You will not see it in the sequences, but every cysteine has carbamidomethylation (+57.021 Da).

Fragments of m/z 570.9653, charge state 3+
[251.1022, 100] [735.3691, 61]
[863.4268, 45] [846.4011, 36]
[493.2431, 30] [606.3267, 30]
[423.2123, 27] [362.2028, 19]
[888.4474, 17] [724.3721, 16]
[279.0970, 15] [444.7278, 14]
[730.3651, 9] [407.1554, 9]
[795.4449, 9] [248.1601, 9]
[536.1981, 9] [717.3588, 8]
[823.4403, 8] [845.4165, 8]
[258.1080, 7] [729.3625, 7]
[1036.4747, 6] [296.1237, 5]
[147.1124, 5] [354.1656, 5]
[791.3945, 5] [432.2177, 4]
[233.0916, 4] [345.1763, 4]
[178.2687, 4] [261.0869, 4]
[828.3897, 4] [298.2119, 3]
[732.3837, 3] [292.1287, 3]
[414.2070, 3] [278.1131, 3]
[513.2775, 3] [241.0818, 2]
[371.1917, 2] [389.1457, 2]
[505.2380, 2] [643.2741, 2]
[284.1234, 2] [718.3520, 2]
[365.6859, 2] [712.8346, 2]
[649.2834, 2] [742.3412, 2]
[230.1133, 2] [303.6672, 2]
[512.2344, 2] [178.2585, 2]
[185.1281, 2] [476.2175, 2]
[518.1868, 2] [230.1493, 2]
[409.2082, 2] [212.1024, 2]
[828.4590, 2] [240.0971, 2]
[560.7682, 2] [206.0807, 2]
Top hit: RAEGVGPGVPGEVEMVK (90%)
PTMs: none; Molecular formula: C73H123N21O24S; Precursor mass error: -1.7 ppm; Bonds covered: 6 of 16; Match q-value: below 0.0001; Measured neutral mass: 1709.874 Da; Stretches of unproven order: R1-G4, G6-G8, G11-V16
Matched peaks: 147.1124 y(1), 414.2070 b(4), 444.7278 y(8)^2, 513.2775 b(5), 724.3721 b(8), 791.3945 y(7), 795.4449 a(9), 823.4403 b(9), 888.4474 y(8)
Further peaks fit a co-eluting peptide: DYQELMNTK, charge 2, m/z 571.26; its peaks: 248.1601 y(2), 279.0970 b(2), 362.2028 y(3), 407.1554 b(3), 493.2431 y(4), 536.1981 b(4), 606.3267 y(5), 649.2834 b(5), 735.3691 y(6), 863.4268 y(7)

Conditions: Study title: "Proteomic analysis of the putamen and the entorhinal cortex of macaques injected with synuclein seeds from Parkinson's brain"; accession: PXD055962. Sample details: organism: Papio (baboon). The proteins had been digested by trypsin. Note that the data were acquired on Orbitrap Fusion Lumos with HCD fragmentation.